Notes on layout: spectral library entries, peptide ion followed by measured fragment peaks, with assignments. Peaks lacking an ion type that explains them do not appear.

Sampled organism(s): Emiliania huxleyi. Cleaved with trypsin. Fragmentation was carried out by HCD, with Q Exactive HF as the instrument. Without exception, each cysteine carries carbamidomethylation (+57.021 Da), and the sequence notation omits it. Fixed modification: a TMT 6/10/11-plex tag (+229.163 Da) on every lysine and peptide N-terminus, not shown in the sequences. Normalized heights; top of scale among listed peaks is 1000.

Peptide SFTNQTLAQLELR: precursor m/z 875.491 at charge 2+
  101.07 / 29 [immonium Q]
  102.06 / 26 [immonium E]
  120.08 / 95 [immonium F]
  158.09 / 90 [y1-NH3]
  175.12 / 251 [y1]
  230.17 / 1000 [tag ion]
  271.18 / 55 [y2-NH3]
  288.20 / 258 [y2]
  317.20 / 222 [b1]
  436.28 / 72 [a2]
  464.27 / 88 [b2]
  537.32 / 27 [a3]
  565.32 / 62 [b3]
  679.36 / 43 [b4]
  729.42 / 33 [y6]
  807.42 / 51 [b5]
  890.46 / 43 [b6-H2O]
  908.47 / 68 [b6]
  943.56 / 33 [y8]
  1021.55 / 38 [b7]
  1092.59 / 43 [b8]
Estimated probability: 0.99

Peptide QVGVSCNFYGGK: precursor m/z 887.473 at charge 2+
  120.08 / 16 [immonium F]
  133.04 / 11 [immonium C(cam)]
  136.08 / 12 [immonium Y]
  230.17 / 1000 [tag ion]
  248.07 / 29 [internal SC]
  330.23 / 276 [a1]
  358.23 / 582 [b1]
  376.28 / 139 [y1]
  429.30 / 82 [a2]
  433.30 / 75 [y2]
  457.30 / 168 [b2]
  490.32 / 179 [y3]
  497.29 / 13 [b3-NH3]
  514.32 / 221 [b3]
  585.39 / 70 [a4]
  613.39 / 97 [b4]
  653.38 / 142 [y4]
  700.42 / 34 [b5]
  800.45 / 53 [y5]
  860.45 / 10 [b6]
  914.50 / 16 [y6]
  974.49 / 50 [b7]
  1074.53 / 11 [y7]
  1121.56 / 15 [b8]
  1161.55 / 42 [y8]
  1317.65 / 11 [y10]
Estimated probability: 0.99

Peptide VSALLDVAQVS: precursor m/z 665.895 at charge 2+
  101.07 / 70 [immonium Q]
  106.05 / 43 [y1]
  143.12 / 46 [internal VA-CO]
  171.11 / 63 [internal VA]
  187.11 / 151 [y2-H2O]
  200.10 / 176 [internal AQ]
  200.14 / 63 [internal QV-CO]
  201.12 / 28 [internal LD-CO]
  205.12 / 61 [y2]
  215.10 / 50 [internal DV]
  228.13 / 37 [internal QV]
  229.12 / 263 [internal LD]
  230.17 / 198 [tag ion]
  299.17 / 32 [internal VAQ]
  301.24 / 65 [a1]
  315.17 / 47 [y3-H2O]
  329.24 / 137 [b1]
  342.20 / 59 [internal LLD]
  398.26 / 18 [b2-H2O]
  416.27 / 95 [b2]
  459.31 / 28 [a3]
  469.30 / 35 [b3-H2O]
  487.31 / 335 [b3]
  572.40 / 36 [a4]
  600.39 / 795 [b4]
  685.48 / 16 [a5]
  713.48 / 86 [b5]
  828.50 / 1000 [b6]
  927.57 / 61 [b7]
  998.61 / 32 [b8]
Estimated probability: 0.99

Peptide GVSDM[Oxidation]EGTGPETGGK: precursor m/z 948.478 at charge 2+
  155.08 / 37 [internal GP]
  227.10 / 40 [internal PE]
  230.17 / 1000 [tag ion]
  259.20 / 149 [a1]
  287.19 / 449 [b1]
  358.27 / 411 [a2]
  376.28 / 230 [y1]
  386.26 / 277 [b2]
  433.30 / 149 [y2]
  445.30 / 86 [a3]
  455.28 / 15 [b3-H2O]
  473.29 / 152 [b3]
  490.32 / 374 [y3]
  560.33 / 67 [a4]
  570.31 / 43 [b4-H2O]
  588.32 / 930 [b4]
  591.37 / 286 [y4]
  671.36 / 75 [b5-CH4SO]
  800.40 / 123 [b6-CH4SO]
  817.46 / 130 [y6]
  857.42 / 84 [b7-CH4SO]
  864.40 / 14 [b6]
  874.48 / 203 [y7]
  916.48 / 425 [precursor-CH4SO(2+)]
  958.47 / 50 [b8-CH4SO]
  975.53 / 66 [y8]
  1015.49 / 40 [b9-CH4SO]
  1032.55 / 136 [y9]
  1143.58 / 33 [y10-H2O]
  1244.63 / 60 [y11-CH4SO]
Estimated probability: 0.99